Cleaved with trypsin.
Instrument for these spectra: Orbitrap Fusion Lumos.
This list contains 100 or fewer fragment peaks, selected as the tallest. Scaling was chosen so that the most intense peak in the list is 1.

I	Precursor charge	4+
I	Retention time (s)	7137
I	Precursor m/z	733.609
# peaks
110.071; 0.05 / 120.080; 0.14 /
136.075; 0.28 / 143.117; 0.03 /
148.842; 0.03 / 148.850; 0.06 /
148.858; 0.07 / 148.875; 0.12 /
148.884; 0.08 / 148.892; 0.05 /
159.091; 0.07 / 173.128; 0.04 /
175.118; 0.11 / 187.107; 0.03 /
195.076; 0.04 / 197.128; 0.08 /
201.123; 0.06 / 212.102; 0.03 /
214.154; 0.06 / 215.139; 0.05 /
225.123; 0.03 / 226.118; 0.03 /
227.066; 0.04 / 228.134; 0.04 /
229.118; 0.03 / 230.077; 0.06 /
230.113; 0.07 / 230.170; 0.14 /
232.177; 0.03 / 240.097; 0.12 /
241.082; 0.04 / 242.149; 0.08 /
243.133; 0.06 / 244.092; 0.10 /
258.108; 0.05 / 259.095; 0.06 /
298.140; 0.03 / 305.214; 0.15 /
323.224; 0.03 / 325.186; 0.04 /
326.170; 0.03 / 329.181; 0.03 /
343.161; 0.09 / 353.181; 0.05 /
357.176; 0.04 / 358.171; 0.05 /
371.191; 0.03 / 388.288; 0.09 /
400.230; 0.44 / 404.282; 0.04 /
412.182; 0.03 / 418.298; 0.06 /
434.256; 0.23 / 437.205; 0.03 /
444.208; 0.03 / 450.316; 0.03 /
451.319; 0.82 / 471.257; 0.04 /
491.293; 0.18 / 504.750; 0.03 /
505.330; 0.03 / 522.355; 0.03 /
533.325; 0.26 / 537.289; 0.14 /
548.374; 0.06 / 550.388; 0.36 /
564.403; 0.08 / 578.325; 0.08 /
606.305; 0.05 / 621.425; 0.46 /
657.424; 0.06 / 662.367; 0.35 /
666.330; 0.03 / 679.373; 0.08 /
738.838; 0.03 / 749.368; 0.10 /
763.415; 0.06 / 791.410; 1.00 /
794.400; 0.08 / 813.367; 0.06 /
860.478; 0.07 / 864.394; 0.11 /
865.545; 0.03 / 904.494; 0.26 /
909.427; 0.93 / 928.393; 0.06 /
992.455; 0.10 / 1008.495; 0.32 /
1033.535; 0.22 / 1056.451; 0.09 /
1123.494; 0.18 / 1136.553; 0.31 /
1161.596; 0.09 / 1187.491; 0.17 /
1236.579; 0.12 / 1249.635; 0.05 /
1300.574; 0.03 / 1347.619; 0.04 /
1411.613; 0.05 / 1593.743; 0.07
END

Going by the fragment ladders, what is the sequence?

Precursor neutral mass is 2930.407 Da (m/z 733.609, charge state 4+).

From the C-terminus, the y series, with water plus one proton (19.018) as its origin:
y1 175.118: +156.100 = R
y3 400.230: +225.112 = possibly P + Q
y4 537.289: +137.059 = H
y5 666.330: +129.041 = E
y6 813.367: +147.037 = M(+15.99)
y7 928.393: +115.026 = D
y8 1056.451: +128.058 = Q
y9 1187.491: +131.040 = M
y10 1300.574: +113.083 = L/I
Interval from the last y ion to the full peptide (MH+): 1630.84 = unidentified residues

The b ladder begins at 1.007 (a proton) and is read from the N-terminus:
b1 434.256: +433.249 = E with the terminal +304.21
b2 533.325: +99.069 = V
b3 662.367: +129.042 = E
b4 791.410: +129.043 = E
b5 904.494: +113.084 = L/I
b6 1033.535: +129.041 = E
b7 1161.596: +128.061 = Q

From b 1161.596, y 1300.574 and the neutral mass: 470.25 = unidentified residues

Sequence with mass gaps: [TMTpro]-EVEELEQ[gap 470.25]LMQDM[Oxidation]EH[gap 225.112]R. L is written for L/I.

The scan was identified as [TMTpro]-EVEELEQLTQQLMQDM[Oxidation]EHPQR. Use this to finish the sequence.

470.25 Da is LTQQ, whose residues add up to 470.249.
225.112 Da is PQ, whose residues add up to 225.111.
Total: 2930.407 Da calculated, 2930.407 Da from the precursor.

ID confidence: confident
What each peak is: imm H at 110.071 | y1 at 175.118 | cleaved tag at 305.214 | int. LEQ-H2O at 353.181 | int. TQQ at 358.171 | int. LEQ at 371.191 | y3 at 400.230 | b1 at 434.256 | int. QLTQ at 471.257 | a2 at 505.330 | b2 at 533.325 | y4 at 537.289 | b3 at 662.367 | y5 at 666.330 | y6-CH4SO at 749.368 | a4 at 763.415 | b4 at 791.410 | y6 at 813.367 | y7-CH4SO at 864.394 | b5 at 904.494 | y7 at 928.393 | y8-CH4SO at 992.455 | b6 at 1033.535 | y8 at 1056.451 | y9-CH4SO at 1123.494 | b7 at 1161.596 | y9 at 1187.491 | y10-CH4SO at 1236.579 | y10 at 1300.574 | y11-NH3 at 1411.613 | y13-CH4SO at 1593.743